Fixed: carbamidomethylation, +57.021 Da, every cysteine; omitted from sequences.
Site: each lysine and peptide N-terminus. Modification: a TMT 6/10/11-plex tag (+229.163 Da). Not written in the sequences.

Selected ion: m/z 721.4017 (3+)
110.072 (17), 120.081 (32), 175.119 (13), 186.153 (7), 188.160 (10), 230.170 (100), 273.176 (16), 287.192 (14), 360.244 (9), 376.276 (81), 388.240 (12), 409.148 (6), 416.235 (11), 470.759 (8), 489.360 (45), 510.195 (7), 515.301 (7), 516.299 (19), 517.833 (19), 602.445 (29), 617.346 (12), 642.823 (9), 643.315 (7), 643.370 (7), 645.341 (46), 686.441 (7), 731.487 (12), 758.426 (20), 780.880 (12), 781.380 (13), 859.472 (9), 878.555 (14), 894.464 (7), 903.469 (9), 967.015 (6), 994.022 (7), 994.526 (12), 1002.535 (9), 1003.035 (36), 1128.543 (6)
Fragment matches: 376.276: y1; 489.360: y2; 602.445: y3; 731.487: y4; 878.555: y5; 517.833: y6++; 287.192: b1; 388.240: b2; 516.299: b3; 645.341: b4; 758.426: b5; 859.472: b6; 1128.543: b9; 642.823: b10++; 780.880: b12++; 360.244: a2; 617.346: a4; 120.081: F immonium; 230.170: tag ion; 781.380: b12++ isotope
Top candidate: GTQEITGDD[Dehydrated]RFELIK
Probability correct: 45%
Runners-up: GTQEITGD[Dehydrated]DRFELIK (prob. 45%)
Same sequence; the site is what is uncertain.
Source protein: Titin (Ttn, A2ASS6)
Protein positions: 13664-13678
Taxon: Mus musculus
Observed mass: 2161.183 Da

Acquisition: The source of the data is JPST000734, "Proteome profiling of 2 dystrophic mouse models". Taxon: Mus musculus. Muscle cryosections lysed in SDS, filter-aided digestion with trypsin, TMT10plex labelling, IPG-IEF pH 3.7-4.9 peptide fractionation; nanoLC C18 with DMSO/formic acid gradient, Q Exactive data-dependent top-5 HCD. Conditions of this sample: strain: C57BL/6 background; material: tibialis anterior muscle; health: mixed: healthy and Duchenne muscular dystrophy models; time: 16 weeks of age; multiplexed genotypes: wild type, mdx, mdx52 (3 mice each); fraction: IEF fraction 35. Protease used: trypsin. Fragmentation was carried out by HCD, with Q Exactive as the instrument.